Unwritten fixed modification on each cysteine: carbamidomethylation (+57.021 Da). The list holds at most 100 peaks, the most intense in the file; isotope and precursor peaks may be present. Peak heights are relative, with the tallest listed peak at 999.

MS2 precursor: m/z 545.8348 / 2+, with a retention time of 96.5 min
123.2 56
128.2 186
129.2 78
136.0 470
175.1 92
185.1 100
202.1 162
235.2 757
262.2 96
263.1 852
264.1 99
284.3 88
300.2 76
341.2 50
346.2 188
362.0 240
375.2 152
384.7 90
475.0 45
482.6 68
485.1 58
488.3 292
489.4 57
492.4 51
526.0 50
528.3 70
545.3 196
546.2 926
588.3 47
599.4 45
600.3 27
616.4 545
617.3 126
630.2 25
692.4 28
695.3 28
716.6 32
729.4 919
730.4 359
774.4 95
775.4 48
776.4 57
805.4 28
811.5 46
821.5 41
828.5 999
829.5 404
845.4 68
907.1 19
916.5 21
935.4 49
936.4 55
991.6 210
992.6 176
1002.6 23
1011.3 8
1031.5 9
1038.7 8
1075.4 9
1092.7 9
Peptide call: VYVLQLISR (0.99)
Chemical formula: C51H87N13O13
Calculated monoisotopic mass: 1089.6546 Da
Cleavages seen: 8 of 8
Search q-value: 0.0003
Measured neutral mass: 1089.655 Da
Peak labels:
136.0  imm. Y
175.1  y1
235.2  a2
262.2  y2
263.1  b2
362.0  b3
375.2  y3
488.3  y4
489.4  y4 13C
599.4  y5-NH3
616.4  y5
617.3  y5 13C
716.6  b6
729.4  y6
730.4  y6 13C
828.5  y7
916.5  b8
991.6  y8

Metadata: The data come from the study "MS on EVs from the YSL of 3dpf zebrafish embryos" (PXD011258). Species of origin: Danio rerio. Sample details: material: extracellular vesicles. The peptides result from digestion with trypsin. Tandem mass spectra were obtained on LTQ Orbitrap by means of HCD fragmentation. MS2 resolution: low (0.5 m/z tolerance).